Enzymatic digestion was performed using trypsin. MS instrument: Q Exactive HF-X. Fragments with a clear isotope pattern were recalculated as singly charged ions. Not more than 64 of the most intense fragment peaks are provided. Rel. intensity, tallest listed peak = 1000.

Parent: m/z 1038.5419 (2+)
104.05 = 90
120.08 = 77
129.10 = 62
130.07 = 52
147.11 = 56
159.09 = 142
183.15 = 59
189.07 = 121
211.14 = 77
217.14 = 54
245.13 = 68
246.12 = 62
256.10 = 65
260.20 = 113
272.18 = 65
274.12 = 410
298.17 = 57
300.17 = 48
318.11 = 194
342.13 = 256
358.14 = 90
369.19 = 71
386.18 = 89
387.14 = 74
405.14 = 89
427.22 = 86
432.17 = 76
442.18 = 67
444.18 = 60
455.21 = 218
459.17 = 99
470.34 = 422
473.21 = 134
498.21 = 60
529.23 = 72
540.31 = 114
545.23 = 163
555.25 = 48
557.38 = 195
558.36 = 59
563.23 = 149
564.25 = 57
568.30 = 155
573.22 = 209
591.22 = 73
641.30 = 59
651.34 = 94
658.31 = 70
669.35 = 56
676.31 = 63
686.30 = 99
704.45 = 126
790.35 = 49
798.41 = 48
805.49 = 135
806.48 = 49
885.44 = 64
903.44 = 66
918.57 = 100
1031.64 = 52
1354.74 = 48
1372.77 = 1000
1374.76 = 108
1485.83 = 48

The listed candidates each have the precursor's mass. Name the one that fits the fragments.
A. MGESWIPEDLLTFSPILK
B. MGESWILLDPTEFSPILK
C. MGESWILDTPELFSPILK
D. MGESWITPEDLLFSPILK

Answer: A
Matched b and y fragment ions: 14 for A, 11 for B, 11 for C and 11 for D.

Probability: 99%
Interpreted peaks: y1+ 147.11; y2+ 260.20; y4+ 470.34; y5+ 557.38; y6+ 704.45; y7+ 805.49; y8+ 918.57; y9+ 1031.64; y12+ 1372.77; y13+ 1485.83; b2+ 189.07; b3+ 318.11; b4+ 405.14; b5+ 591.22; y1-H2O+ 129.10; y12-H2O+ 1354.74; b4-H2O+ 387.14; b5-H2O+ 573.22; b6-H2O+ 686.30; a5+ 563.23; int IP-CO 183.15; int IP 211.14; int WI-CO 272.18; int SPI 298.17; int WI 300.17; int PED 342.13; int PEDLL 568.30; M immonium 104.05; F immonium 120.08; W immonium 159.09